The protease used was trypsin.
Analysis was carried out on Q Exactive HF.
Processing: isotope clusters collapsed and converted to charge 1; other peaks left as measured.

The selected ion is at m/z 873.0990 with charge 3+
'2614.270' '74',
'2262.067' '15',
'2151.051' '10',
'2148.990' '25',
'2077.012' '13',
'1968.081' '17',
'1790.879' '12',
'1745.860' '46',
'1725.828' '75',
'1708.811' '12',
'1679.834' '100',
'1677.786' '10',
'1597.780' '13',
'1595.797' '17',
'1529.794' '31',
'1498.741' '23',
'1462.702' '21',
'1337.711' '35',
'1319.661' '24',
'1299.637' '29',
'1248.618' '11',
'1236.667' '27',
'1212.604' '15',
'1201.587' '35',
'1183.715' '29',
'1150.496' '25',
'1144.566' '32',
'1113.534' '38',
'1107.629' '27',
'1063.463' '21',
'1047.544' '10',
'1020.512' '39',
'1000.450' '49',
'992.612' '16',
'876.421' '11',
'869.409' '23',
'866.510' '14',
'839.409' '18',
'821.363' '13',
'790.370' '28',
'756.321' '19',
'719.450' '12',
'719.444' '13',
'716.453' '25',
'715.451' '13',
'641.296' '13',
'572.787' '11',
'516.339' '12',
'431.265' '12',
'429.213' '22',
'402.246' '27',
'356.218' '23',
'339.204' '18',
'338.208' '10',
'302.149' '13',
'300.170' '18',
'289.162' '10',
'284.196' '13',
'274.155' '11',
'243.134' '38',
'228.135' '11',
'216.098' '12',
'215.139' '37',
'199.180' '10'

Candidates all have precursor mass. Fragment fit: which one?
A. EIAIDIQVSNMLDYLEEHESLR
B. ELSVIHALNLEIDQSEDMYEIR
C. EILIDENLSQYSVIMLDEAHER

C, sequence EILIDENLSQYSVIMLDEAHER.

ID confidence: high
Labelled peaks: a2 215.139; b2 243.134; b3-H2O 338.208; b3 356.218; y5 641.296; y6 756.321; y14++ 839.409; y7 869.409; y8 1000.450; y9 1113.534; y10 1212.604; y11 1299.637; y12 1462.702; y14 1677.786; y15 1790.879; y18 2148.990; y19 2262.067